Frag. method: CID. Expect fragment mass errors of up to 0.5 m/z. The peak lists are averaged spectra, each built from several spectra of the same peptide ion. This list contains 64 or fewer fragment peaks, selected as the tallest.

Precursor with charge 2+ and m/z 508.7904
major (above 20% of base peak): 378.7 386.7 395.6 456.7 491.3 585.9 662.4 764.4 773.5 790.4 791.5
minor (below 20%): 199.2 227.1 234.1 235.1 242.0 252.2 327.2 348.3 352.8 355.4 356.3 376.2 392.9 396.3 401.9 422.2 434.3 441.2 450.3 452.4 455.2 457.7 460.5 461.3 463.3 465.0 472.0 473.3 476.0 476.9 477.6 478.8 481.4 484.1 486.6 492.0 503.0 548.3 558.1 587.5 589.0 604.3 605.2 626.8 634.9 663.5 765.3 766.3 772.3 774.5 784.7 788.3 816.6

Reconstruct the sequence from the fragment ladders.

The precursor m/z of 508.7904 at charge 2+ translates to a neutral mass of 1015.566 Da.

Series: y; read from: C-terminus; start: water plus a proton (19.018):
y2 234.1: +215.1 = tentatively K/Q + S, or N + T, order unknown
y4 434.3: +200.2 = tentatively A + E, or C + P, or L/I + S, or T + V, order unknown
y5 548.3: +114.0 = N
y6 605.2: +56.9 = G
y7 662.4: +57.2 = G
y8 790.4: +128.0 = K/Q
End of the y ladder to MH+: 226.2 = tentatively E + P, or L/I + L/I, order unknown

b-ion series, N-terminus onward, starting at 1.007 (a proton):
b2 227.1: +226.1 = tentatively E + P, or L/I + L/I, order unknown
b3 355.4: +128.3 = K/Q

Together the steps give (226.1 Da)(K/Q)GGN(200.2 Da)(215.1 Da), with each open stretch written as its mass.

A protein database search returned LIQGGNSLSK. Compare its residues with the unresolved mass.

226.1 Da is LI, whose residues add up to 226.168.
200.2 Da is SL, whose residues add up to 200.116.
215.1 Da is SK, whose residues add up to 215.127.
The whole peptide comes to 1015.566 Da, against 1015.566 measured.

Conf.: almost certain, 99%
Fragment assignments:
mz,ion
234.1,y2 +SK
434.3,y4 +SL
548.3,y5 +N
605.2,y6 +G
662.4,y7 +G
790.4,y8 +Q
395.6,y8(2+)
227.1,b2 +LI
355.4,b3 +Q
772.3,y8-H2O
199.2,a2
327.2,a3
441.2,a5
452.4,y9(2+) or b5-NH3
356.3,b3 iso1
663.5,y7 iso1
791.5,y8 iso1